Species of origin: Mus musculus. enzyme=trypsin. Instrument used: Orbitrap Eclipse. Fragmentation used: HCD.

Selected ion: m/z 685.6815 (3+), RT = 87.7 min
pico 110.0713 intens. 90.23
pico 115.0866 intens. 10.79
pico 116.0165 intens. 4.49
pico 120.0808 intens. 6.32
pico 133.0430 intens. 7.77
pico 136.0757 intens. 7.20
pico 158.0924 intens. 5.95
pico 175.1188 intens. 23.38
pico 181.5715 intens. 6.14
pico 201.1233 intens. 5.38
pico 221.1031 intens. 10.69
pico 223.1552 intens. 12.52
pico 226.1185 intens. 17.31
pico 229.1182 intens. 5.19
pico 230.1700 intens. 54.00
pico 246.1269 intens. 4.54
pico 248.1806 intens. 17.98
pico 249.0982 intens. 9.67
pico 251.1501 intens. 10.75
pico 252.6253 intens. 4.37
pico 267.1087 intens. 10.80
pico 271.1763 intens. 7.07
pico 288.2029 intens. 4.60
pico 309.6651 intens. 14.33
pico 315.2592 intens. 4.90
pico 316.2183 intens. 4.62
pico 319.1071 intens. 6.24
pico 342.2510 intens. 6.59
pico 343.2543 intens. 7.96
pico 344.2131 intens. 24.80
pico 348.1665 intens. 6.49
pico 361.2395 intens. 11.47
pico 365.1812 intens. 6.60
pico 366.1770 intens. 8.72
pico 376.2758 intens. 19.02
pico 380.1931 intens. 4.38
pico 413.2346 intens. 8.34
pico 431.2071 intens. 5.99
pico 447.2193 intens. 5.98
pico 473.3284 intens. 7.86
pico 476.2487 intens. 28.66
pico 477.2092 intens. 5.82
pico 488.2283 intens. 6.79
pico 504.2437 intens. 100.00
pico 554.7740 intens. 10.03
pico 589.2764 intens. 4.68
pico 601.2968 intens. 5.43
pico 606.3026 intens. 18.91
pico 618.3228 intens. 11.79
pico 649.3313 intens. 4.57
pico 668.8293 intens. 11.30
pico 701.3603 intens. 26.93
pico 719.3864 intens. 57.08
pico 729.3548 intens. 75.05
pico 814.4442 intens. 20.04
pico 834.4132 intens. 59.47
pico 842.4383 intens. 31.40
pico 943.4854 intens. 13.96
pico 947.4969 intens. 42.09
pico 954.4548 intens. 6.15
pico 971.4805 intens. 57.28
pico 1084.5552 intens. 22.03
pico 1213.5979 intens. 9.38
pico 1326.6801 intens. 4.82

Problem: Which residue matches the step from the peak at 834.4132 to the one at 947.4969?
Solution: The gap equals 113.0837 and corresponds to leucine or isoleucine (L/I), which has a residue mass of 113.0841.

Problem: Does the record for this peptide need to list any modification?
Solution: Yes. To report: a TMT 6/10/11-plex tag on the N-terminus, carbamidomethylation on C2 and carbamidomethylation on C13.

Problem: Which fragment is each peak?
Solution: 175.1188 y1+ +R; 288.2029 y2+ +L; 606.3026 y5+ +TGC[+57.0215]; 719.3864 y6+ +L; 834.4132 y7+ +D; 947.4969 y8+ +L; 1084.5552 y9+ +H; 1213.5979 y10+ +E; 1326.6801 y11+ +L; 344.2131 b1+ +[+229.1629]-N; 504.2437 b2+ +C[+57.0215]; 601.2968 b3+ +P; 729.3548 b4+ +Q; 842.4383 b5+ +L; 971.4805 b6+ +E; 554.7740 b7++ +H; 668.8293 b9++ +LD; 158.0924 y1-NH3+; 271.1763 y2-NH3+; 431.2071 y3-NH3+; 488.2283 y4-NH3+; 589.2764 y5-NH3+; 954.4548 b6-NH3+; 316.2183 a1+; 476.2487 a2+; 701.3603 a4+; 814.4442 a5+; 943.4854 a6+; 201.1233 int(LD-CO); 223.1552 int(HL-CO); 226.1185 int(PQ); 229.1182 int(LD); 249.0982 int(EH-H2O); 251.1501 int(HL); 267.1087 int(EH); 319.1071 int(TGC[+57.0215]); 366.1770 int(HLD); 380.1931 int(LEH); 110.0713 imm(H); 133.0430 imm(C(cam)); 230.1700 cleaved tag

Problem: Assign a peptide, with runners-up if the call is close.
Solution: [+229.1629]-NC[+57.0215]PQLEHLDLTGC[+57.0215]LR
How sure: 99%

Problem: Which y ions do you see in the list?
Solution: y1, y2, y5, y6, y7, y8, y9, y10 and y11.

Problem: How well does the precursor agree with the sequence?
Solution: The error is -0.7 ppm relative to the theoretical m/z of 685.6819.

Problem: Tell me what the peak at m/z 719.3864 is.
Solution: m/z 719.3864, ion y6+, the last 6 residues (LTGCLR), charge 1+.